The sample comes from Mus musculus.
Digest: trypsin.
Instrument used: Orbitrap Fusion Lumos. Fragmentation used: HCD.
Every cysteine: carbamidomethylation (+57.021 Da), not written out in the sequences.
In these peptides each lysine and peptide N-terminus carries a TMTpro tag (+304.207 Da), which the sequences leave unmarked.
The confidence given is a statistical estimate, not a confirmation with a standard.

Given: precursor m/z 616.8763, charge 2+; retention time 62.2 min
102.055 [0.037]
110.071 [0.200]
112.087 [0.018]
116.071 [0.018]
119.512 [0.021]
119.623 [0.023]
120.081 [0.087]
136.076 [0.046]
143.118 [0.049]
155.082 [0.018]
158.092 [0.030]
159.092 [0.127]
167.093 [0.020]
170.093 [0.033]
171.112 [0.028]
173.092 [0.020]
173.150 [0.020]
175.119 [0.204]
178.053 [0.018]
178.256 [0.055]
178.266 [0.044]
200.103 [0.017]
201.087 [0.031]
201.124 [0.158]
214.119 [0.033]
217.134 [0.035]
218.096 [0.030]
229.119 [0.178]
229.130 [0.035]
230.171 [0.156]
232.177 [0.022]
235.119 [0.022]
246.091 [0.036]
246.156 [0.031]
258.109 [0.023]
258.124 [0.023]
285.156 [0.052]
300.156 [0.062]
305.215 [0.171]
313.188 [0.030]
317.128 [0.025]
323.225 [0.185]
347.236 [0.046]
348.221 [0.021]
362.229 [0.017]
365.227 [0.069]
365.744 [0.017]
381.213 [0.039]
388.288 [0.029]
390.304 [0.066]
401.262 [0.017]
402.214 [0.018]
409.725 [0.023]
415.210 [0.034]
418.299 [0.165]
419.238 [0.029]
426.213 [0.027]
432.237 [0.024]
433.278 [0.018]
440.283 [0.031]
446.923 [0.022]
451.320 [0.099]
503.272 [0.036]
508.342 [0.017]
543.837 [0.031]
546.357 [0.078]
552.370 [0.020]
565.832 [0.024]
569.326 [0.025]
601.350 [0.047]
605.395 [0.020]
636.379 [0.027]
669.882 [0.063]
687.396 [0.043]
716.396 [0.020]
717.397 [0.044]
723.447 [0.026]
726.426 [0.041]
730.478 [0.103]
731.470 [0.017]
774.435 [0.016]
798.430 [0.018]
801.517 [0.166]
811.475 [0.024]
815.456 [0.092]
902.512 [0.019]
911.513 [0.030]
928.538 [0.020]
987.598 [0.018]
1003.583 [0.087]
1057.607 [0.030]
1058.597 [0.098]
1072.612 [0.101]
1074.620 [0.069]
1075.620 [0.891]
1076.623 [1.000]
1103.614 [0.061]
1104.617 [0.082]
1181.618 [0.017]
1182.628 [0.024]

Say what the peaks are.
y1 175.119; y2 246.156; y3 432.237; y4 503.272; y6 687.396; y7 815.456; b1 418.299; b2 546.357; b4 730.478; b5 801.517; b6 987.598; y1-NH3 158.092; y2-NH3 229.130; y3-NH3 415.210; y7-NH3 798.430; a1 390.304; immonium R-NH3 112.087; immonium W 159.092; cleaved tag 305.215

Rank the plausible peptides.
* IQAIAWAR 0.99

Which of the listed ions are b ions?
b1, b2, b4, b5 and b6.

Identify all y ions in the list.
y1, y2, y3, y4, y6 and y7.

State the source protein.
CTP synthase 1 (Ctps1, P70698), residues 382 to 389.

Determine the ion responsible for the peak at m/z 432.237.
m/z 432.237 corresponds to y3, i.e. the last 3 residues (WAR), charge 1+.